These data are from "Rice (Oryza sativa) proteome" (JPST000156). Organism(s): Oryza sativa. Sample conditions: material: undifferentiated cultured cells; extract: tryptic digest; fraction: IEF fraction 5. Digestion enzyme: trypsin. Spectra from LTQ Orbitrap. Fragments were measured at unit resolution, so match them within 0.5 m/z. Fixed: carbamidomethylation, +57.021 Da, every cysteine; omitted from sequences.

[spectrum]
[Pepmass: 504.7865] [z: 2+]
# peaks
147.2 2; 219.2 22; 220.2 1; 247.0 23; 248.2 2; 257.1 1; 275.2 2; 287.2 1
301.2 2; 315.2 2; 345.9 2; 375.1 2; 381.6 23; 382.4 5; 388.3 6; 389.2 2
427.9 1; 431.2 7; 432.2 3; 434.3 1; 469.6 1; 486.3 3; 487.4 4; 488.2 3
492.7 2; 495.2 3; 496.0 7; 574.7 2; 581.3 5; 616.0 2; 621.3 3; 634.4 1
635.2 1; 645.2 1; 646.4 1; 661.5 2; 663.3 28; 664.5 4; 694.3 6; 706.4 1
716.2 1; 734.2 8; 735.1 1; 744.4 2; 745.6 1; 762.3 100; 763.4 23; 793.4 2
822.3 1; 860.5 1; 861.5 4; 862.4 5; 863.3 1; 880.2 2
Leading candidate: FVVCDIKK
Match confidence: 0.99
Modifications: only the fixed ones | Chemical formula: C46H77N11O12S | Share of listed intensity explained: 78% | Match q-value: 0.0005 | Species: Oryza sativa | Observed mass: 1007.558 Da
Fragment assignments: y3+ at 388.3, y5+ at 663.3, y6+ at 762.3, y6++ at 381.6, y7+ at 861.5, y7++ at 431.2, b2+ at 247.0, b5+ at 621.3, b6+ at 734.2, b7+ at 862.4, y4-NH3+ at 486.3, a2+ at 219.2, precursor-H2O++ at 496.0, y5+ isotope at 664.5, b6+ isotope at 735.1, y6+ isotope at 763.4, b7+ isotope at 863.3